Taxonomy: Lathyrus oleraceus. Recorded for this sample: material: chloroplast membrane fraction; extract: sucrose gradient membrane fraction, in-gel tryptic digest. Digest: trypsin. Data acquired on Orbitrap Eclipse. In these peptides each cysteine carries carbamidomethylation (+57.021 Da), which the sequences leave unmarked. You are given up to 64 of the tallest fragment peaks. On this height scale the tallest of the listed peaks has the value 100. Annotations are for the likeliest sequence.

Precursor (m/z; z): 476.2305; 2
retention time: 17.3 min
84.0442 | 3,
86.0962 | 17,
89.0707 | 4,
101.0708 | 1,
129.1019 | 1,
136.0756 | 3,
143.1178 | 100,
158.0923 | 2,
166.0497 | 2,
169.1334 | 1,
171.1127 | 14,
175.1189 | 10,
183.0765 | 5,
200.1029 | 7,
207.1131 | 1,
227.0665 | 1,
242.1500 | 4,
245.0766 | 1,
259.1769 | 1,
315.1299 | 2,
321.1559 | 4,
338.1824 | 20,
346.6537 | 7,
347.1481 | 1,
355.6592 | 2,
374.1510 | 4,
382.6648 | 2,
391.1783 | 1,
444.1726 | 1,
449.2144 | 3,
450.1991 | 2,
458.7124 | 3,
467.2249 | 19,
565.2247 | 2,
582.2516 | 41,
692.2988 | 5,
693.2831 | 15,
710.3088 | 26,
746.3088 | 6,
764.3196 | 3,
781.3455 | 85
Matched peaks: y1 at 175.1189; y2 at 338.1824; y3 at 467.2249; y4 at 582.2516; y5 at 710.3088; y5²⁺ at 355.6592; y6 at 781.3455; y6²⁺ at 391.1783; b2 at 171.1127; b3 at 242.1500; y1-NH3 at 158.0923; y2-NH3 at 321.1559; y3-H2O at 449.2144; y3-NH3 at 450.1991; y4-NH3 at 565.2247; y5-H2O at 692.2988; y5-NH3 at 693.2831; y5-H2O²⁺ at 346.6537; y5-NH3²⁺ at 347.1481; y6-NH3 at 764.3196; y6-NH3²⁺ at 382.6648; a2 at 143.1178; internal AQ at 200.1029; internal DE-H2O at 227.0665; internal DE at 245.0766; internal AQD at 315.1299; internal AQDE at 444.1726; immonium E-H2O at 84.0442; immonium L/I at 86.0962; immonium Q at 101.0708; immonium Y at 136.0756
Ranked matches: {"GIAQDEYR": "very strong, 99%"}
Theoretical neutral mass: 950.4458 Da; Share of listed intensity explained: 94%; Bond coverage: 6 of 7; Protein: Uncharacterized protein (KIW84_013192, A0A9D5BJP3); Location: 77-84; Protein's organism: Pisum sativum; Order taken from the database: G1-I2